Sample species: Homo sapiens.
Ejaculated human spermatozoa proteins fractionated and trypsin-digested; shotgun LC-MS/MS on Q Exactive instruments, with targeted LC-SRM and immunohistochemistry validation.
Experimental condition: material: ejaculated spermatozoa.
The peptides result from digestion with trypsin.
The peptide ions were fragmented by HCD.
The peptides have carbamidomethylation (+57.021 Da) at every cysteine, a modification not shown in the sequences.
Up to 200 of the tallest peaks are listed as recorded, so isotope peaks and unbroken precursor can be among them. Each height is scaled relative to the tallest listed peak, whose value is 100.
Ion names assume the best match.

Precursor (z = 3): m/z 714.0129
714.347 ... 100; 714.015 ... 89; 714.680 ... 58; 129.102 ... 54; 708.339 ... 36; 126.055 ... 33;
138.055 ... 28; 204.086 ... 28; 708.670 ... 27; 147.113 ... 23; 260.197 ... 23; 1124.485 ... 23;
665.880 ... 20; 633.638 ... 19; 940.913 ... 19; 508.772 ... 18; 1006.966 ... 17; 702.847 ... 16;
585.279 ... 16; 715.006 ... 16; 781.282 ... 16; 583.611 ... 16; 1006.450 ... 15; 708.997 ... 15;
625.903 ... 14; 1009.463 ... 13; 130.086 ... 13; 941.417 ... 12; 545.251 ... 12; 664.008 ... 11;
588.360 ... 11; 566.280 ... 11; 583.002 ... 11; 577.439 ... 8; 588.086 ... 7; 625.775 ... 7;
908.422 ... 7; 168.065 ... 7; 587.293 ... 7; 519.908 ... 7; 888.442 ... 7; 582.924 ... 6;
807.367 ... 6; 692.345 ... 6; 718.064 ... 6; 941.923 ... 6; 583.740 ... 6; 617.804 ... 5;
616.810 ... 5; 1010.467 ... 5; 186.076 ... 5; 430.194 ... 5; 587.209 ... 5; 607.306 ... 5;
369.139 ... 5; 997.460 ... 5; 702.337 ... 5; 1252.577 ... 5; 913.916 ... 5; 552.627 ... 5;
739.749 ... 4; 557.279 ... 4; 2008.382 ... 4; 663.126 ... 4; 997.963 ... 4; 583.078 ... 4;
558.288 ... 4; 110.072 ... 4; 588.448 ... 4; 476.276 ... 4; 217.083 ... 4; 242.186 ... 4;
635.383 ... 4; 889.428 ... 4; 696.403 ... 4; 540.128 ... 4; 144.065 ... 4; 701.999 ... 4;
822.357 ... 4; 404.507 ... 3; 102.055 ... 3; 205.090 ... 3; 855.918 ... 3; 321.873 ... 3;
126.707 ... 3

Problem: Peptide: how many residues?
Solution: 19 residues long.

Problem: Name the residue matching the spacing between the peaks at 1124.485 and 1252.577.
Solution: Between the peaks lies a gap of 128.092, matching lysine (K), for which the residue mass is 128.095.

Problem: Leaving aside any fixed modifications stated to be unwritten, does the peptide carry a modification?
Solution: None.

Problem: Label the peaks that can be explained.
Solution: 714.347 (parent(3+) isotope), 714.015 (parent(3+)), 714.680 (parent(3+) 2nd isotope), 129.102 (y1-H2O), 708.339 (parent-NH3(3+)), 708.670 (parent-NH3(3+) isotope), 147.113 (y1), 260.197 (y2), 1124.485 (y10), 940.913 (b17(2+)), 508.772 (b9(2+)), 1006.450 (y18(2+)), 1009.463 (y9), 130.086 (y1-NH3), 941.417 (b17(2+) isotope), 566.280 (b10(2+)), 908.422 (y8), 587.293 (y5-H2O), 888.442 (b8), 807.367 (y7), 692.345 (y6), 941.923 (b17(2+) 2nd isotope), 617.804 (y11-H2O(2+)), 616.810 (b11(2+)), 1010.467 (y9 isotope), 430.194 (b4), 997.460 (b18(2+)), 1252.577 (y11), 557.279 (b10-H2O(2+)), 997.963 (b18(2+) isotope), 476.276 (y4), 242.186 (y2-H2O), 102.055 (imm E), 855.918 (y15(2+))

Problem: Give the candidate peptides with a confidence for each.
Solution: KGEDKTTQKDTTDSESELK
Estimated confidence: confident
Runners-up: none in contention